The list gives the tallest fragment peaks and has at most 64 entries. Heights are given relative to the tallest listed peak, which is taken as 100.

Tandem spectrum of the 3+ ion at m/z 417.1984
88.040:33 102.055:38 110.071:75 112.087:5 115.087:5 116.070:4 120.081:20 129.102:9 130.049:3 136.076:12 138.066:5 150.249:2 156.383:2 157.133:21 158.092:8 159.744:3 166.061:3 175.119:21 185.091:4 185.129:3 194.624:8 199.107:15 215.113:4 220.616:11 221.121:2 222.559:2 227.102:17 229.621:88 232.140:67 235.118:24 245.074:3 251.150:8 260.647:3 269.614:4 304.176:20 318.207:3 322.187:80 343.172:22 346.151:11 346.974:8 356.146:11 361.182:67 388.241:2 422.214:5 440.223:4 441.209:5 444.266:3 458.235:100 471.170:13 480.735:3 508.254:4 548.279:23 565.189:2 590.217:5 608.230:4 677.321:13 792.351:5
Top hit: ALHPEEDPEGR [99%]
Mods: none
Formula: C52H80N16O20
Mass error: -0.1 ppm
Share of listed intensity explained: 85%
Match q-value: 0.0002
From protein: Brevican core protein (BCAN, Q96GW7)
Residues: 879-889
Protein's organism: Homo sapiens
Measured neutral mass: 1248.573 Da
Assignments: y4 (458.235), y4^2 (229.621), b3 (322.187), Imm-H (110.071), y2 (232.140), y3 (361.182), Imm-E (102.055), Imm-D (88.040), int. HP (235.118), b5 (548.279), y3-H2O (343.172), a2 (157.133), y1 (175.119), b3-H2O (304.176), int. PE (227.102), int. PE-CO (199.107), int. PEED (471.170), b6 (677.321), y4-H2O^2 (220.616), int. PEE (356.146), int. LH (251.150), y1-NH3 (158.092), y4-NH3 (441.209), Imm-R-NH3 (112.087), b7 (792.351), y4-H2O (440.223), y2-NH3 (215.113), b2 (185.129), int. ED (245.074)

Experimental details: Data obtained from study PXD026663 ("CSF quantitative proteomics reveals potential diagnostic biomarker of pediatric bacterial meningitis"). Organism: Homo sapiens. CSF 50 ul, RapigestSF denaturation, DTT reduction, IAM alkylation, overnight trypsin digestion, desalting; nanoLC (EASY-nLC 1000) Q Exactive Plus, 120 min gradient, DDA HCD. Conditions of this sample: material: cerebrospinal fluid. Proteolysis was carried out with trypsin. Charge deconvolution was applied to those fragments whose charge was readable.